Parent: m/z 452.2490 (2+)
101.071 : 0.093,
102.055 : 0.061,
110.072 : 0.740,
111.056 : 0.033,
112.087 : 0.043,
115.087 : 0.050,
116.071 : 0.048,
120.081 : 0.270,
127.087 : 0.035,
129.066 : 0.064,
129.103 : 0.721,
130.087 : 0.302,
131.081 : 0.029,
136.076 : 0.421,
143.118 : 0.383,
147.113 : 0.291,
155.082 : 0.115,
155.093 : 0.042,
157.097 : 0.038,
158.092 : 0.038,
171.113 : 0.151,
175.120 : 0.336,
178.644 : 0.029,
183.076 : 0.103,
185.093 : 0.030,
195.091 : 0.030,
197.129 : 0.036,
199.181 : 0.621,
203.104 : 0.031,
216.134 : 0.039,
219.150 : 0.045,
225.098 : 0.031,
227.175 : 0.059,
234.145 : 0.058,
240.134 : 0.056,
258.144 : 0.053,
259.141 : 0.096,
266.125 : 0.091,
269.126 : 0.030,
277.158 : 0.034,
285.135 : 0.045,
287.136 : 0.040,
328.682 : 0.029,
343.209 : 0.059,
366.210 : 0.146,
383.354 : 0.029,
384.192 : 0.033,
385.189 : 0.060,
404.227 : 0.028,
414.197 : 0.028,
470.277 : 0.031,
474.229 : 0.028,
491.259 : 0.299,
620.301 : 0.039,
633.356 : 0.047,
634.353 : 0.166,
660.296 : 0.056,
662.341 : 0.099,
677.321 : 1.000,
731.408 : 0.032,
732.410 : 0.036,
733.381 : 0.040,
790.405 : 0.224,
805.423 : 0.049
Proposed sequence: LIGESGATR
Probability: 99%
Elemental formula: C37H66N12O14
Mass error: +1.4 ppm
Explained intensity: 35%
Cleavages seen: 6 of 8
From protein: Thioredoxin (NCU02520, Q7SHU3)
Protein positions: 302-310
Protein's organism: Neurospora crassa
Neutral mass: 902.483 Da
Order not shown by the fragments: G6-T8
Peak identities:
101.071 : 0.093 (n/a),
102.055 : 0.061 (imm(E)),
110.072 : 0.740 (n/a),
111.056 : 0.033 (n/a),
112.087 : 0.043 (imm(R-NH3)),
115.087 : 0.050 (n/a),
116.071 : 0.048 (n/a),
120.081 : 0.270 (n/a),
127.087 : 0.035 (n/a),
129.066 : 0.064 (n/a),
129.103 : 0.721 (n/a),
130.087 : 0.302 (n/a),
131.081 : 0.029 (n/a),
136.076 : 0.421 (n/a),
143.118 : 0.383 (n/a),
147.113 : 0.291 (n/a),
155.082 : 0.115 (n/a),
155.093 : 0.042 (n/a),
157.097 : 0.038 (n/a),
158.092 : 0.038 (y1-NH3),
171.113 : 0.151 (n/a),
175.120 : 0.336 (y1),
178.644 : 0.029 (n/a),
183.076 : 0.103 (n/a),
185.093 : 0.030 (n/a),
195.091 : 0.030 (n/a),
197.129 : 0.036 (n/a),
199.181 : 0.621 (a2),
203.104 : 0.031 (n/a),
216.134 : 0.039 (n/a),
219.150 : 0.045 (n/a),
225.098 : 0.031 (n/a),
227.175 : 0.059 (b2),
234.145 : 0.058 (n/a),
240.134 : 0.056 (n/a),
258.144 : 0.053 (n/a),
259.141 : 0.096 (y2-NH3),
266.125 : 0.091 (n/a),
269.126 : 0.030 (n/a),
277.158 : 0.034 (n/a),
285.135 : 0.045 (n/a),
287.136 : 0.040 (n/a),
328.682 : 0.029 (n/a),
343.209 : 0.059 (n/a),
366.210 : 0.146 (n/a),
383.354 : 0.029 (n/a),
384.192 : 0.033 (n/a),
385.189 : 0.060 (n/a),
404.227 : 0.028 (y4),
414.197 : 0.028 (n/a),
470.277 : 0.031 (n/a),
474.229 : 0.028 (y5-NH3),
491.259 : 0.299 (y5),
620.301 : 0.039 (y6),
633.356 : 0.047 (n/a),
634.353 : 0.166 (n/a),
660.296 : 0.056 (y7-NH3),
662.341 : 0.099 (n/a),
677.321 : 1.000 (y7),
731.408 : 0.032 (n/a),
732.410 : 0.036 (n/a),
733.381 : 0.040 (n/a),
790.405 : 0.224 (y8),
805.423 : 0.049 (n/a)

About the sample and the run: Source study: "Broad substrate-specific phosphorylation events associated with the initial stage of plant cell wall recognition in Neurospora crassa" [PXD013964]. Species sampled: Neurospora crassa. The sample was digested using trypsin. The mass spectrometer used for acquisition was Q Exactive.